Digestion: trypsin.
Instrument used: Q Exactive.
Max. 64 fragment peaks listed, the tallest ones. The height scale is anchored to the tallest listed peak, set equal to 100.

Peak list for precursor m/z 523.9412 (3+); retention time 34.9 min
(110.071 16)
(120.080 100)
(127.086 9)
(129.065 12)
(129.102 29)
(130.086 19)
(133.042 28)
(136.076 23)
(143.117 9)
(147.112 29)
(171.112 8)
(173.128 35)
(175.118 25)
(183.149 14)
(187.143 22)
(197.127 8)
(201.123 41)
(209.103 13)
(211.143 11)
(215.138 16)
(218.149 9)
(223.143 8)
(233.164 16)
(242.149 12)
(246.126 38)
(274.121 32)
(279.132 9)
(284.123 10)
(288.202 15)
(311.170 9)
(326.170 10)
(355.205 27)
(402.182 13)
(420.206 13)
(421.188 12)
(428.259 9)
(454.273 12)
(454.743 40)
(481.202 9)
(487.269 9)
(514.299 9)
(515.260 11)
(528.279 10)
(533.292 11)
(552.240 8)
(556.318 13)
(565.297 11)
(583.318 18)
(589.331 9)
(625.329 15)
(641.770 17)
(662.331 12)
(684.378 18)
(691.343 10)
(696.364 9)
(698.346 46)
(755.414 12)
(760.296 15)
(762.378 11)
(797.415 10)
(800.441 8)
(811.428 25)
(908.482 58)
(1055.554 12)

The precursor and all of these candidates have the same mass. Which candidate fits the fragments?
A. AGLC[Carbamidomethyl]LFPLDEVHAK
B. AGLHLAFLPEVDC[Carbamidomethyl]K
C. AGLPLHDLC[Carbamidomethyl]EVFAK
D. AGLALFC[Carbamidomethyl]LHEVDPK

Candidate A: AGLC[Carbamidomethyl]LFPLDEVHAK. Count the b and y ions that match: 16 for A, 3 for B, 4 for C and 3 for D.

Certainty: confident, 99%
Peak annotations:
m/z 110.07: imm. H
m/z 120.08: imm. F
m/z 129.07: b2
m/z 129.10: y1-H2O
m/z 130.09: y1-NH3
m/z 133.04: imm. C(cam)
m/z 143.12: internal GL-CO
m/z 147.11: y1
m/z 171.11: internal GL
m/z 183.15: internal PL-CO
m/z 201.12: y2-NH3
m/z 209.10: internal HA
m/z 211.14: internal PL
m/z 218.15: y2
m/z 242.15: b3
m/z 246.13: internal LC[Carbamidomethyl]-CO
m/z 274.12: internal LC[Carbamidomethyl]
m/z 326.17: internal PLD
m/z 355.21: y3
m/z 402.18: b4
m/z 421.19: internal C[Carbamidomethyl]LF
m/z 454.27: y4
m/z 454.74: y8^2
m/z 481.20: internal DEVH
m/z 487.27: a5
m/z 515.26: b5
m/z 528.28: y9^2
m/z 583.32: y5
m/z 662.33: b6
m/z 691.34: internal PLDEVH
m/z 698.35: y6
m/z 811.43: y7
m/z 908.48: y8
m/z 1055.55: y9